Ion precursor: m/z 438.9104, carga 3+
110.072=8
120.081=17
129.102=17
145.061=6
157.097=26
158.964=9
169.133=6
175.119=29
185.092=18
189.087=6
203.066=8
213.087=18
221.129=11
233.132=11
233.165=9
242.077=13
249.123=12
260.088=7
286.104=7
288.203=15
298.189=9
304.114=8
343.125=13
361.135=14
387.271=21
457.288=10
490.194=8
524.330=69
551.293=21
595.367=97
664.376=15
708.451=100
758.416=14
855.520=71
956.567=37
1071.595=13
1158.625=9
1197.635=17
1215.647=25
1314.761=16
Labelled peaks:
m/z 708.451: y6
m/z 595.367: y5
m/z 855.520: y7
m/z 524.330: y4
m/z 956.567: y8
m/z 175.119: y1
m/z 157.097: b2
m/z 1215.647: y11
m/z 387.271: y3
m/z 120.081: imm F
m/z 129.102: a2
m/z 1197.635: y11-18
m/z 288.203: y2
m/z 361.135: int(GSDT)
m/z 1071.595: y9
m/z 242.077: int(GSD-18)
m/z 249.123: int(TF)
m/z 221.129: int(TF-28)
m/z 1158.625: y10
m/z 298.189: y5^2+
m/z 304.114: int(SDT)
m/z 110.072: imm H
m/z 203.066: int(SD)
m/z 286.104: int(SDT-18)
m/z 260.088: int(GSD)
m/z 145.061: int(GS)
Leading candidate: VGSDTFLAHVIR (99%)
Elemental formula: C59H95N17O17
Calculated monoisotopic mass: 1313.7092 Da
Precursor mass error: +0.1 ppm
Source protein: Copper-exporting P-type ATPase (copA, A0A2K5ANR8)
Species: Candidatus Nitrosocaldus
Observed mass: 1313.709 Da
Stretches of unproven order: none

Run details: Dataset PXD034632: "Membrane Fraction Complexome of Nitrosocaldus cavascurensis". Sample organism: Candidatus Nitrosocaldus cavascurensis. Recorded for this sample: material: cell membrane fraction; medium: freshwater medium with 1 mM ammonium chloride and 1 mM pyruvate; setting: bioreactor batch culture at 68 °C, pH 7.0; extract: n-dodecyl-beta-D-maltoside solubilized membrane proteins, blue-native PAGE gel bands. Digested with trypsin. The instrument in this experiment was Q Exactive HF. These are deconvoluted peaks, so an ion of higher charge, the precursor included, can appear at its 1+ m/z.